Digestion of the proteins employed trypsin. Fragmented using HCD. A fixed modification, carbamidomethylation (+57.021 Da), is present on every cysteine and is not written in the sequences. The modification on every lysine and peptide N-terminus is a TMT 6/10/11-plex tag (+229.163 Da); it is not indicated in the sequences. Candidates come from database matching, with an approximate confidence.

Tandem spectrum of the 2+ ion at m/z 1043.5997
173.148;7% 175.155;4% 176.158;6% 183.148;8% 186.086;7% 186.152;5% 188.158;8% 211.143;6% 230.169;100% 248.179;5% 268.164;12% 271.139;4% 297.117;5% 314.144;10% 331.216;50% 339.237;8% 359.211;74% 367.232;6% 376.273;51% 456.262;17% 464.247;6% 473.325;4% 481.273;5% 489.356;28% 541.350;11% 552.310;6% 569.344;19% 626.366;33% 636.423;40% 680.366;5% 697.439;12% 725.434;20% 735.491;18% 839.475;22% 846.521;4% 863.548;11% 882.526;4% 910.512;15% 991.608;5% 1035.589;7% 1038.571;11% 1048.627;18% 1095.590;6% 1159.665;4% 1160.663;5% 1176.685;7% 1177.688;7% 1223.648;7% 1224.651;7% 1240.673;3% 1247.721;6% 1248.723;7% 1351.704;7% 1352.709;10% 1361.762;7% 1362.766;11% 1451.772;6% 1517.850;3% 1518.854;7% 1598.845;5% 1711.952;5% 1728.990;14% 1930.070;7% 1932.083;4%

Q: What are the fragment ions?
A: 376.27 is y1 +K, 489.36 is y2 +L, 636.42 is y3 +F, 735.49 is y4 +V, 863.55 is y5 +Q, 991.61 is y6 +Q, 1048.63 is y7 +G, 1176.69 is y8 +Q, 1247.72 is y9 +A, 1361.76 is y10 +N, 1517.85 is y12 +GV, 359.21 is b1 +E, 456.26 is b2 +P, 569.34 is b3 +L, 626.37 is b4 +G, 725.43 is b5 +V, 839.48 is b6 +N, 910.51 is b7 +A, 1038.57 is b8 +Q, 1095.59 is b9 +G, 1223.65 is b10 +Q, 1351.70 is b11 +Q, 846.52 is y5-NH3, 1159.67 is y8-NH3, 331.22 is a1, 541.35 is a3, 697.44 is a5, 183.15 is int(PL-CO), 186.09 is int(NA), 211.14 is int(PL), 268.16 is int(PLG), 271.14 is int(GVN), 314.14 is int(NAQ), 367.23 is int(PLGV), 481.27 is int(PLGVN), 552.31 is int(PLGVNA), 230.17 is whole tag, 1160.66 is y8-NH3 iso1, 1177.69 is y8 iso1, 1224.65 is b10 iso1, 1248.72 is y9 iso1, 1352.71 is b11 iso1, 1362.77 is y10 iso1

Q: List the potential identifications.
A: EPLGVNAQGQQVFLK, very strong, 99%

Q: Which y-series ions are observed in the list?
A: y1, y2, y3, y4, y5, y6, y7, y8, y9, y10 and y12.

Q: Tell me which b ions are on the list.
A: b1, b2, b3, b4, b5, b6, b7, b8, b9, b10 and b11.